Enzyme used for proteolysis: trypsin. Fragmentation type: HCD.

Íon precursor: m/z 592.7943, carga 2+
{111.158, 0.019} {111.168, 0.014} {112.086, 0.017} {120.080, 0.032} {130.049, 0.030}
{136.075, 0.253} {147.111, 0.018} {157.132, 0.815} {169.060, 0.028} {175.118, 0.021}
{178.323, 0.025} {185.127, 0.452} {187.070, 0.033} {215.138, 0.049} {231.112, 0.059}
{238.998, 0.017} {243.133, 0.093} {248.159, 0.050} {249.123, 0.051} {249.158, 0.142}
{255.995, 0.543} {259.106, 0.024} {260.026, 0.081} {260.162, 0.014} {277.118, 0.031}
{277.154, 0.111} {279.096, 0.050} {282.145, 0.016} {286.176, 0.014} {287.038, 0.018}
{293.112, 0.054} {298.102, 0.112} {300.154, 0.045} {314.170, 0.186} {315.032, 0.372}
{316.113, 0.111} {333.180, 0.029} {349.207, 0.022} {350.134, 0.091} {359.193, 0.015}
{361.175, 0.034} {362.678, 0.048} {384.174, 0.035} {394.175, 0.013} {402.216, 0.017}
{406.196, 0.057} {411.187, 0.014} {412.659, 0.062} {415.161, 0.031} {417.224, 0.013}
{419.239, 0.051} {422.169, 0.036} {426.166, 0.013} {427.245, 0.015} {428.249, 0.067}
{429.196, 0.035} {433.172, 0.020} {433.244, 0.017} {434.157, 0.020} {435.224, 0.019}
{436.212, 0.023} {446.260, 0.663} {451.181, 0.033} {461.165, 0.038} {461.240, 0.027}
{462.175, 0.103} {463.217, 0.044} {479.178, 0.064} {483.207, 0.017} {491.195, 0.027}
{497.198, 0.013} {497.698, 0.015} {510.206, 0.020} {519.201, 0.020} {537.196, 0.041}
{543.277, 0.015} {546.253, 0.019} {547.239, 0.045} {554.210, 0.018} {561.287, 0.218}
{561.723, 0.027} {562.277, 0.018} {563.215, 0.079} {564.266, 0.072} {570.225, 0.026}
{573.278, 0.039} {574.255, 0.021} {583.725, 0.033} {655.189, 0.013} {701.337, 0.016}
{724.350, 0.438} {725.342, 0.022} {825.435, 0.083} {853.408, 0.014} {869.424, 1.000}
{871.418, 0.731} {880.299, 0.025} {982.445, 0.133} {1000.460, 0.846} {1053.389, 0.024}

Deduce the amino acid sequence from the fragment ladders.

The 2+ precursor at m/z 592.7943 corresponds to a neutral mass of 1183.574 Da.

y series, C-terminal residue first, counted from water plus a proton (19.018):
y1 147.111: +128.093 = K
y2 248.159: +101.048 = T
y3 349.207: +101.048 = T
y4 446.260: +97.053 = P
y5 561.287: +115.027 = D
y6 724.350: +163.063 = Y
y7 871.418: +147.068 = F
y8 1000.460: +129.042 = E
From the last y ion to the intact peptide (MH+): 184.12 = perhaps A + L/I (order unknown)

b ladder (N-terminus first), start = proton (1.007):
b2 185.127: +184.120 = perhaps A + L/I (order unknown)
b3 314.170: +129.043 = E
b4 461.240: +147.070 = F

Putting the steps together: [gap 184.120]EFYDPTTK. This is not a full sequence.

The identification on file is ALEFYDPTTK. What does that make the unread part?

Gap 184.120 -> AL (184.121)
The whole peptide comes to 1183.576 Da, against 1183.574 measured.

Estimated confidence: high
Labelled peaks:
120.080: imm. F
136.075: imm. Y
147.111: y1
157.132: a2
185.127: b2
215.138: int. LE-CO
243.133: int. LE
248.159: y2
249.123: int. EF-CO
259.106: int. EF-H2O
277.118: int. EF
279.096: int. YD
282.145: int. PTT-H2O
286.176: a3
300.154: int. PTT
314.170: b3
349.207: y3
362.678: y6 2+
426.166: int. FYD
428.249: y4-H2O
433.244: a4
436.212: y7 2+
446.260: y4
461.240: b4
543.277: y5-H2O
561.287: y5
724.350: y6
853.408: y7-H2O
871.418: y7
982.445: y8-H2O
1000.460: y8